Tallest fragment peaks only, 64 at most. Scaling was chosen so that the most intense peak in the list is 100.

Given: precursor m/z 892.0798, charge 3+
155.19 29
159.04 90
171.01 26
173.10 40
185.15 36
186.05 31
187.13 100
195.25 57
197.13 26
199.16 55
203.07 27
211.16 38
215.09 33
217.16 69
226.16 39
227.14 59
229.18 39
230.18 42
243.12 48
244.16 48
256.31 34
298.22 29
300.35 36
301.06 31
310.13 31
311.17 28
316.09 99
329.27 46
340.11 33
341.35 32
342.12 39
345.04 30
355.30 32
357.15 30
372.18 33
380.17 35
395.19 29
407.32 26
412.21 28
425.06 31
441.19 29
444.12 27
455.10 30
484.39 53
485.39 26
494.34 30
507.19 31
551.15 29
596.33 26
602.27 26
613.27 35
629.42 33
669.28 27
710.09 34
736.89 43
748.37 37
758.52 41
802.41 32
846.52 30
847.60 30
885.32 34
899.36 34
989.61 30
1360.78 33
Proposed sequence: MIEMSSGIGATAMGIGVSHGTGGGEGVPGG
Certainty: low
Alternatives: DAELPQEEEIDLSDIDLDEKDEL selected as M+1 [very low]
Neutral mass: 2673.218 Da
Annotation for the leading candidate: 217.16 a2+, 230.18 y3+, 329.27 y4+, 613.27 y15++, 629.42 y8+, 847.60 b18++, 885.32 y21++

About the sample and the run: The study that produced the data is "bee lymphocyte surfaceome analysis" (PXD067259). In terms of species, the sample is from Apis mellifera. Experimental condition: material: hemocytes; extract: cell-surface tryptic shaving peptides. Protein digestion was performed with trypsin. Fragmentation was carried out by HCD, with Orbitrap Exploris 240 as the instrument. Expect fragment mass errors of up to 0.5 m/z.